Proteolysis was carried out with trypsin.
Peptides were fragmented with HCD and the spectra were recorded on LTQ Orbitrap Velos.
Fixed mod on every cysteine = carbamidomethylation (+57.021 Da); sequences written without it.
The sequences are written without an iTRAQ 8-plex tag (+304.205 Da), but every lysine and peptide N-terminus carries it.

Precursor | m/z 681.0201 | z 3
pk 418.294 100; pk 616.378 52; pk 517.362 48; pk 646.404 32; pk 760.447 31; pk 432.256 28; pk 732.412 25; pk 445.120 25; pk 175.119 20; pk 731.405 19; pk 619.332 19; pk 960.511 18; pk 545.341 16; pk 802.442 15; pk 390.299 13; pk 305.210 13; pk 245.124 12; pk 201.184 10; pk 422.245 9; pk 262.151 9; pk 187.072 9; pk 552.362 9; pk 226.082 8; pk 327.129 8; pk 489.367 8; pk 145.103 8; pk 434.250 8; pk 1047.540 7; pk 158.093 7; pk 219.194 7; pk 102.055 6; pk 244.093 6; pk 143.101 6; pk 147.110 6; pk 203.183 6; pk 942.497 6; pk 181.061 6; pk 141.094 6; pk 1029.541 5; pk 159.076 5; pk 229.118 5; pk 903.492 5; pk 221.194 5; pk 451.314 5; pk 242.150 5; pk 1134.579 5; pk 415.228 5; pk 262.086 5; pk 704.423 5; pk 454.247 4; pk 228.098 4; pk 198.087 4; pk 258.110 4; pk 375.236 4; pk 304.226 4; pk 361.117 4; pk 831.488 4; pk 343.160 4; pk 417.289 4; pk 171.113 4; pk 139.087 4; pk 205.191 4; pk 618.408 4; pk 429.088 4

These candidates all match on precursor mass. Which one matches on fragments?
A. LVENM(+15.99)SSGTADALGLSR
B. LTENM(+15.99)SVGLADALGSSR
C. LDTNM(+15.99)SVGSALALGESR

A, sequence LVENM(+15.99)SSGTADALGLSR. The counts of b and y ions that match are 16 for A, 3 for B and 5 for C.

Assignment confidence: almost certain, 99%
Peak identities: 175.119 y1 +R, 262.151 y2 +S, 375.236 y3 +L, 432.256 y4 +G, 545.341 y5 +L, 616.378 y6 +A, 731.405 y7 +D, 802.442 y8 +A, 903.492 y9 +T, 960.511 y10 +G, 1047.540 y11 +S, 1134.579 y12 +S, 418.294 b1 +L, 517.362 b2 +V, 646.404 b3 +E, 760.447 b4 +N, 158.093 y1-NH3, 245.124 y2-NH3, 415.228 y4-NH3, 942.497 y10-H2O, 1029.541 y11-H2O, 390.299 a1, 489.367 a2, 618.408 a3, 159.076 int. GT, 171.113 int. LG, 187.072 int. AD, 226.082 int. EN-H2O, 229.118 int. VE, 242.150 int. ALG, 244.093 int. EN, 258.110 int. ADA, 262.086 int. NM(+15.99), 343.160 int. VEN, 102.055 Imm-E, 305.210 cleaved tag